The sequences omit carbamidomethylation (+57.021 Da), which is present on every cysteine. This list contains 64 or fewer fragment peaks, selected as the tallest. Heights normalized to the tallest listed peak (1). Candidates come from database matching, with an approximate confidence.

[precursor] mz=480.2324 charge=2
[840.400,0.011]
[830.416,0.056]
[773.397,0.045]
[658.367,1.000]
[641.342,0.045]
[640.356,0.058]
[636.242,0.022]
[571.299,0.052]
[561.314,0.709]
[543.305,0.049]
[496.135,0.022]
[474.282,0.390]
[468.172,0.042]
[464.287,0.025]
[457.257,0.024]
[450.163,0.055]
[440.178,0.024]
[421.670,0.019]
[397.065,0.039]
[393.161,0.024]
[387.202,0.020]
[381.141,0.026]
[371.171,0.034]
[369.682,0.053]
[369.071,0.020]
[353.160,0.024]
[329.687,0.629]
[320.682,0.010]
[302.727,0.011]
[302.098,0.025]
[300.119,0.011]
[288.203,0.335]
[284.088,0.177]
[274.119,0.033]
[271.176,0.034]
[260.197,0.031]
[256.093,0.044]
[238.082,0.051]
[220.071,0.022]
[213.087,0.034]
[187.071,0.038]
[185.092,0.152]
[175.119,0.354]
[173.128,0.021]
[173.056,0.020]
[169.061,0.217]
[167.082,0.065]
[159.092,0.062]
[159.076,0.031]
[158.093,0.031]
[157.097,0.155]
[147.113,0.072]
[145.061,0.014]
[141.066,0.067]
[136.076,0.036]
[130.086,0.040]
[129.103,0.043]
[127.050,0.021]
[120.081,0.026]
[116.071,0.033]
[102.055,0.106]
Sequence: EGDPSWIR (very high)
Chemical formula: C42H62N12O14 | Share of listed intensity explained: 85% | Bonds covered: 7 of 7 | Source protein: Sulfotransferase 2B1 (SULT2B1, O00204) | Organism: Homo sapiens | Precursor neutral mass: 958.450 Da | Residues whose order the peaks leave open: none
Annotation:
a1: 102.055
int. GD-CO: 145.061
int. PS-CO: 157.097
y1-NH3: 158.093
a2: 159.076
immonium W: 159.092
int. PS-H2O: 167.082
b2-H2O: 169.061
int. GD: 173.056
y1: 175.119
int. PS: 185.092
b2: 187.071
int. DP: 213.087
y2-NH3: 271.176
int. SW: 274.119
b3-H2O: 284.088
y2: 288.203
int. DPS: 300.119
b3: 302.098
y5-H2O 2+: 320.682
y5 2+: 329.687
int. PSW-H2O: 353.160
int. PSW: 371.171
b4-H2O: 381.141
y6 2+: 387.202
y3-NH3: 457.257
b5-H2O: 468.172
y3: 474.282
y4-H2O: 543.305
y4: 561.314
y5-H2O: 640.356
y5-NH3: 641.342
y5: 658.367
y6: 773.397
y7: 830.416

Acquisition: Source organism: Homo sapiens. Sample conditions: material: saliva; clinical group: healthy; fraction: 8. The proteins had been digested by trypsin. The spectra were recorded with HCD fragmentation.